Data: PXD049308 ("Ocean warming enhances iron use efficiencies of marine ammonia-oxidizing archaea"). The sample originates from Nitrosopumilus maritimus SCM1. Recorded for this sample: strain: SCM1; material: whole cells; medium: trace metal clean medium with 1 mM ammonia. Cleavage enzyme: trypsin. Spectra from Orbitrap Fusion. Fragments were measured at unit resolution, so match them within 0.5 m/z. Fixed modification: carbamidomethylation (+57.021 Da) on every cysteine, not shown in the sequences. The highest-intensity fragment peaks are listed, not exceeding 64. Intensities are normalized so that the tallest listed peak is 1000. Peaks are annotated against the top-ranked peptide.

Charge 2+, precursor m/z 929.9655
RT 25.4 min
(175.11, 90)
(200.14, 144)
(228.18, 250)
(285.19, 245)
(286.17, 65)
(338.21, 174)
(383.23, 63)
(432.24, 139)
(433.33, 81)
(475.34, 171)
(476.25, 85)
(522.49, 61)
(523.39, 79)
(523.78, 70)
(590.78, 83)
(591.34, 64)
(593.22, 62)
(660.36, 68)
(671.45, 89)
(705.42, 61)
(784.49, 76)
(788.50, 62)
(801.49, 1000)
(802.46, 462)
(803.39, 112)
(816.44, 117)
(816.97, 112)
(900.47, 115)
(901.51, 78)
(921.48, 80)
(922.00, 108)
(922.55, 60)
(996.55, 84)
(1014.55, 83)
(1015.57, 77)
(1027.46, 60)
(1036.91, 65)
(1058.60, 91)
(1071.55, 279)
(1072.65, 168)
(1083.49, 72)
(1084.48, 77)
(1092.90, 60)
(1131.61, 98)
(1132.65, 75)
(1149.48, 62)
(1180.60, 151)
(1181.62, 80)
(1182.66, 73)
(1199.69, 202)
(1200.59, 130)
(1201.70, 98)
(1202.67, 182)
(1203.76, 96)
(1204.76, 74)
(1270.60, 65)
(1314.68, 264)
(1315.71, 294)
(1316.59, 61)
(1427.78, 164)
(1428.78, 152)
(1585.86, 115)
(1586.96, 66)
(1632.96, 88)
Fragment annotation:
- 175.11: y1 +R
- 338.21: y2 +Y
- 475.34: y3 +H
- 801.49: y6 +PTQ
- 900.47: y7 +V
- 1014.55: y8 +N
- 1071.55: y9 +G
- 1199.69: y10 +Q
- 1314.68: y11 +D
- 1427.78: y12 +L
- 816.44: y14(2+) +GF
- 228.18: b2 +NL
- 285.19: b3 +G
- 432.24: b4 +F
- 660.36: b6 +LD
- 788.50: b7 +Q
- 1058.60: b10 +GNV
- 784.49: y6-NH3
- 996.55: y8-H2O
- 591.34: y10-H2O(2+)
- 705.42: y12-H2O(2+)
- 200.14: a2
- 802.46: y6+i
- 901.51: y7+i
- 1072.65: y9+i
- 1200.59: y10+i
- 1428.78: y12+i
Leading candidate: NLGFLDQGNVPTQHYR
Estimated probability: 99%
Competing matches: none found
Elemental formula: C82H123N25O25 | Calculated monoisotopic mass: 1857.9122 Da | Precursor mass error: +2.3 ppm | Protein: DUF5343 domain-containing protein (Nmar_0614, A9A381) | Species: Nitrosopumilus maritimus | Measured neutral mass: 1857.916 Da